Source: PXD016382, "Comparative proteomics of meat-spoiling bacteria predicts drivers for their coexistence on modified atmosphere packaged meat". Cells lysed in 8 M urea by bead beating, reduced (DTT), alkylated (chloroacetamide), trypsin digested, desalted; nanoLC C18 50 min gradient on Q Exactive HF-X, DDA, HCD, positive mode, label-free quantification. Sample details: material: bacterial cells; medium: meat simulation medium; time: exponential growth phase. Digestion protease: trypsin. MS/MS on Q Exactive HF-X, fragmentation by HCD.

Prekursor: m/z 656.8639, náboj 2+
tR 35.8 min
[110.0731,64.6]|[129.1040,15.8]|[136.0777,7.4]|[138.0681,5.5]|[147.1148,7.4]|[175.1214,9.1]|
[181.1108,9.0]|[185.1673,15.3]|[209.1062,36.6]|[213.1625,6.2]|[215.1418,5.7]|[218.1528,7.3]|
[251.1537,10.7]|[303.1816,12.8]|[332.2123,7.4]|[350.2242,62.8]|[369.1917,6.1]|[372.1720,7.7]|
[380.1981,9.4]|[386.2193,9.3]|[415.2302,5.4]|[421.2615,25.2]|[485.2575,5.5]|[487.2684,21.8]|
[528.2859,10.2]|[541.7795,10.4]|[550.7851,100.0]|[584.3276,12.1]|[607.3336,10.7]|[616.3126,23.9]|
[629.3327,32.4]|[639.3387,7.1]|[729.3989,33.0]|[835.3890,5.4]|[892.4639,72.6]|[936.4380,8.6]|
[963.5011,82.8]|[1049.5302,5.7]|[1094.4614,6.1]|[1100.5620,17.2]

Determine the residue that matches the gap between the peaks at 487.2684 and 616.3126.
A gap of 129.0442 fits glutamate (E), residue mass 129.0426.

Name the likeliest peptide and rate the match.
VLHAYIETPNR, firm

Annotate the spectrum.
y9^2 550.7851, y8 963.5011, y7 892.4639, immonium H 110.0731, b3 350.2242, int HA 209.1062, y6 729.3989, b4 421.2615, y5 616.3126, y4 487.2684, y9 1100.5620, a2 185.1673, b5 584.3276, y10^2 607.3336, int LH 251.1537, y9-18^2 541.7795, y3 386.2193, y1 175.1214, int HA-28 181.1108, int HAY 372.1720, immonium Y 136.0777, b3-18 332.2123, b2 213.1625, y3-17 369.1917, int LHAY 485.2575

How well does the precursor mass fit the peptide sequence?
theoretical_mz=656.8540; error=+15.0 ppm.

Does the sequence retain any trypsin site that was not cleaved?
No missed cleavages.

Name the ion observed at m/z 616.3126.
It is y5 at m/z 616.3126: the last 5 residues (ETPNR), charge 1+.